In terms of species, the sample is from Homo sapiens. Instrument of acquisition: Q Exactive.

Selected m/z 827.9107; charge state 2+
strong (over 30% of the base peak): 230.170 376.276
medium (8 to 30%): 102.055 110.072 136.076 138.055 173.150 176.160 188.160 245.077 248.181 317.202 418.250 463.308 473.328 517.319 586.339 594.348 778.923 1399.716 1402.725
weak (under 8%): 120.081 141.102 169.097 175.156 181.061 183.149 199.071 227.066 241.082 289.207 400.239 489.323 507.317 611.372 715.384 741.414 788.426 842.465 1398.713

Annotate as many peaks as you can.
imm(E) at 102.055 | imm(F) at 120.081 | whole tag at 230.170 | a1 at 289.207 | b1 at 317.202 | y1 at 376.276 | b2-H2O at 400.239 | b2 at 418.250 | y2 at 463.308 | a3 at 489.323 | b3 at 517.319 | b4-H3PO4 at 586.339 | y3 at 594.348 | b5-H3PO4 at 715.384 | y4 at 741.414 | precursor-H3PO4 2+ at 778.923 | y5 at 842.465

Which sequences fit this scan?
(tmt)-STVS(ph)ETFMSK(tmt) [98%]